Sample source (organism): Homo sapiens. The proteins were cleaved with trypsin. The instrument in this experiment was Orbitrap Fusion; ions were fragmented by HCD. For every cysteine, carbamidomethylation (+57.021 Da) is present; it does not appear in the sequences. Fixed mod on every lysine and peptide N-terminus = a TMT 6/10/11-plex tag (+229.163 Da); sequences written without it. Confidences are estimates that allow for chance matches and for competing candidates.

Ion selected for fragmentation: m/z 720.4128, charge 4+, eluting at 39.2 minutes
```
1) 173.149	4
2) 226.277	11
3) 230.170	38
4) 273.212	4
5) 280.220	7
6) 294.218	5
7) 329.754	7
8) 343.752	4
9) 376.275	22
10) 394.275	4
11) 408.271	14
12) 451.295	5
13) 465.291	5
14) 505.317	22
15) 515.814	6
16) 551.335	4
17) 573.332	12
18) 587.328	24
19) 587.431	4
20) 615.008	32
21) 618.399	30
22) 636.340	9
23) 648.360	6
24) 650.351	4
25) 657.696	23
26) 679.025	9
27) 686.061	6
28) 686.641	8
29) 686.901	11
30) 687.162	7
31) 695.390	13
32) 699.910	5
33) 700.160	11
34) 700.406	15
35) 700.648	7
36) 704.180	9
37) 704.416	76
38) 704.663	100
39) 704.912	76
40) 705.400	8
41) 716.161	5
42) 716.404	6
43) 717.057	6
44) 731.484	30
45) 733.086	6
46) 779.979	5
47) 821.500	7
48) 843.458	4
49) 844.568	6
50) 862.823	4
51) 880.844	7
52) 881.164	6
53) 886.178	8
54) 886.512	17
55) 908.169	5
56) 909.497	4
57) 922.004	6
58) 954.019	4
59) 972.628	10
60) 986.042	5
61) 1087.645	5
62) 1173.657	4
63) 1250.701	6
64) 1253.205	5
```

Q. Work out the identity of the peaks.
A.
  376.275 y1 +K
  505.317 y2 +E
  618.399 y3 +L
  731.484 y4 +L
  844.568 y5 +I
  972.628 y6 +Q
  1087.645 y7 +D
  779.979 y9++ +NK
  587.431 b1 +K
  294.218 b1++
  343.752 b2++ +V
  408.271 b3++ +E
  465.291 b4++ +N
  1173.657 b6 +ED
  587.328 b6++
  954.019 b10++
  636.340 b10+++
  679.025 b11+++ +Q
  704.416 prec-CH4SO++++
  716.161 prec-NH3++++
  230.170 whole tag
  704.663 prec-CH4SO++++ 13C
  704.912 prec-CH4SO++++ 13C2

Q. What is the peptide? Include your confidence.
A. KVENEDM(ox)NKDQILLEK
Confidence: 0.99